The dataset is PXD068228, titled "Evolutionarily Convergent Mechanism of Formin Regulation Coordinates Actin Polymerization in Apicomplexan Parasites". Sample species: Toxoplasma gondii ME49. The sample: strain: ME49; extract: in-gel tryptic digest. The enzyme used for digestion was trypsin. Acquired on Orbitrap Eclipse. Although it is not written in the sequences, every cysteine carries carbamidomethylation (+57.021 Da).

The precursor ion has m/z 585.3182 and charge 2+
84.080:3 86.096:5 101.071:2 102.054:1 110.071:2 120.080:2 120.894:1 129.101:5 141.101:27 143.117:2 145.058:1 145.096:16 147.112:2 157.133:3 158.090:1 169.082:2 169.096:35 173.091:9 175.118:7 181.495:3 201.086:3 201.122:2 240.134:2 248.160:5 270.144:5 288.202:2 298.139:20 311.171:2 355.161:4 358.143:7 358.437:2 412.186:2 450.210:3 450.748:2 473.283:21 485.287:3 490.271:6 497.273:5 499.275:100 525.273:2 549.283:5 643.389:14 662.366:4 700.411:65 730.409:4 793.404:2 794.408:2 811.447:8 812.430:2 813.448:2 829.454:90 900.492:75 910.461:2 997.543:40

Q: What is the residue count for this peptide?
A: A total of 12 residues.

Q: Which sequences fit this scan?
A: TAPAEGGIGQLR (99%)

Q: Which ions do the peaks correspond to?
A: 499.275 y10 2+; 829.454 y8; 900.492 y9; 700.411 y7; 997.543 y10; 169.096 int(AP); 141.101 int(AP-CO); 473.283 y4; 298.139 int(PAE); 145.096 a2; 643.389 y6; 173.091 b2; 811.447 y8-H2O; 175.118 y1; 490.271 y10-H2O 2+; 270.144 b3; 86.096 immonium L/I; 355.161 int(PAEG); 201.086 int(AE); 412.186 int(PAEGG); 288.202 y2; 812.430 y8-NH3; 450.748 y9 2+; 240.134 int(APA); 101.071 immonium Q; 158.090 y1-NH3; 102.054 immonium E